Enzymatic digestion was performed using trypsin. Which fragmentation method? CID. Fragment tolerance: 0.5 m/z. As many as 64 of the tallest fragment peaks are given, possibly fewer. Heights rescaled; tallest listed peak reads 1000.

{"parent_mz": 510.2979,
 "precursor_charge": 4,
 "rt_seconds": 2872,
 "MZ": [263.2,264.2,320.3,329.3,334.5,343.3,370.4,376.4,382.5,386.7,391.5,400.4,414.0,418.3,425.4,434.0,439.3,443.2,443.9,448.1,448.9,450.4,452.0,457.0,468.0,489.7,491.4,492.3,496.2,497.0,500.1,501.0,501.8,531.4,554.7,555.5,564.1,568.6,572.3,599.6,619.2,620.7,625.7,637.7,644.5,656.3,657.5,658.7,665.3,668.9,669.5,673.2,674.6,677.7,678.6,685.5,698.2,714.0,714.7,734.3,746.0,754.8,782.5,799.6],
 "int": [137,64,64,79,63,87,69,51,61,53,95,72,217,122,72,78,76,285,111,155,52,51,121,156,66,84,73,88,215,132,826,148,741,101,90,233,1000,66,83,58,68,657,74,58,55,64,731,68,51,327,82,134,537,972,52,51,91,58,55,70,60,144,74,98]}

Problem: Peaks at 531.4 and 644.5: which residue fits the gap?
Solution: The gap is 113.1, which matches leucine or isoleucine (L/I), residue mass 113.1.

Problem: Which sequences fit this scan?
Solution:
1. QKADELNLQILKLINER - 99%

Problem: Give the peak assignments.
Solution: 343.3 [b6^2+] | 418.3 [y3] | 443.2 [b4] | 457.0 [b8^2+] | 500.1 [y8^2+] | 531.4 [y4] | 564.1 [y9^2+] | 572.3 [b5] | 620.7 [y10^2+] | 644.5 [y5] | 677.7 [y11^2+] | 685.5 [b6] | 698.2 [b12^2+] | 754.8 [b13^2+] | 799.6 [b7]

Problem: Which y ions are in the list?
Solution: y3, y4, y5, y8, y9, y10 and y11.